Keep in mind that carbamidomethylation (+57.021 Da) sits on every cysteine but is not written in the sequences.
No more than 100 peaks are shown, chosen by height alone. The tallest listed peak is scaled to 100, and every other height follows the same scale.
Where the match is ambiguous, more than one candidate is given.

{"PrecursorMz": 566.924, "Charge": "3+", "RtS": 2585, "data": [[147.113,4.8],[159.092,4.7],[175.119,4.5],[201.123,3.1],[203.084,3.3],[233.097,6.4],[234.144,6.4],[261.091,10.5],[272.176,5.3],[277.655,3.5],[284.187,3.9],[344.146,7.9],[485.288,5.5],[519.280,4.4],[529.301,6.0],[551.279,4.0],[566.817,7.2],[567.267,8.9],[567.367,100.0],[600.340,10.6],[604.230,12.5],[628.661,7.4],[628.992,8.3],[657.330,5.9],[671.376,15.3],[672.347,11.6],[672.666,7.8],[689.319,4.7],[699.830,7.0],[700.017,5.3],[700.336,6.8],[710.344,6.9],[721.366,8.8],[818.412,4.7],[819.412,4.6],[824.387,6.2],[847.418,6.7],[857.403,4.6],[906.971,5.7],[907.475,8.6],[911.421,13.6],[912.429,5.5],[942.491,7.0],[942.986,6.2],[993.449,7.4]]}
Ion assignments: 147.113 [y1] | 233.097 [a2] | 234.144 [y2] | 261.091 [b2] | 344.146 [IDD internal] | 604.230 [b5] | 710.344 [y6] | 824.387 [y7] | 847.418 [y8-CH4SO] | 911.421 [y8] | 912.429 [y8 iso1]
Peptide call: MEIDDLASNM[Oxidation]ETVSK
Match probability: 99%
Modifications: oxidation on M10 | Chemical formula: C68H115N17O29S2 | Monoisotopic mass: 1697.7488 Da | Explained intensity: 22% | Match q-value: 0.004 | Protein match: Myosin-4 (Myh4, Q5SX39) | Residues: 1230-1244 | Stretches of unproven order: M1-E2, I3-D5, L6-A7, M10-V13
Likely interfering peptide: KAITDAAM[Oxidation]MAEELKKEQDTSAHLER, charge 5, m/z 567.28; its peaks: 175.119 [y1] | 529.301 [b5] | 600.340 [b6] | 671.376 [b7] | 818.412 [b8]

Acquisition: The sample material stems from Mus musculus. Proteolysis: trypsin. Setup: Orbitrap Fusion Lumos, HCD.